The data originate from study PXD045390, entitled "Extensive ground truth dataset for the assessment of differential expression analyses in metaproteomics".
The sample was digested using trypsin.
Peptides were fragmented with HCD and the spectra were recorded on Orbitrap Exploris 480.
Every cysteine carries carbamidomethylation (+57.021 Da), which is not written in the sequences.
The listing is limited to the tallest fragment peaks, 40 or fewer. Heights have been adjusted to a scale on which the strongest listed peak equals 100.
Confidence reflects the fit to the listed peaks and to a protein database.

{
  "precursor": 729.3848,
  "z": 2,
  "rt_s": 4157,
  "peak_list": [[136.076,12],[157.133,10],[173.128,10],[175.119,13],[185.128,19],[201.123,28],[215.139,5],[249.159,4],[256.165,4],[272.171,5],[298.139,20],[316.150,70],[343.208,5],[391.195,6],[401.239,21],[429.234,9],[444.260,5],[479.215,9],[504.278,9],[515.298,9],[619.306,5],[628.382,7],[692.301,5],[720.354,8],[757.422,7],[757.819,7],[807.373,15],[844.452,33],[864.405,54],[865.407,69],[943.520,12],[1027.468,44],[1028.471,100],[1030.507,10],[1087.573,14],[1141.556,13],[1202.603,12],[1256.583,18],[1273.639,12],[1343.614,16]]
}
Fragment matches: y1 = 175.12, y2 = 272.17, y3 = 343.21, y4 = 444.26, y5 = 515.30, y6 = 628.38, y7 = 757.42, y8 = 844.45, y9 = 943.52, y11 = 1087.57, y12 = 1202.60, y13 = 1273.64, b2 = 185.13, b3 = 256.17, a2 = 157.13
First choice: IAADGSVSEIATAPR
Confidence: tentative, 50%
Other contenders: IAADGSVSELATAPR (tentative, 50%)
Measured neutral mass: 1456.755 Da
Probably mixed in: ISDIYGSTDISER/2 at m/z 728.35, with b2 = 201.12, b3 = 316.15, y3 = 391.20, b4 = 429.23, y4 = 504.28, y5 = 619.31, y6 = 720.35, y8 = 864.41, y9 = 1027.47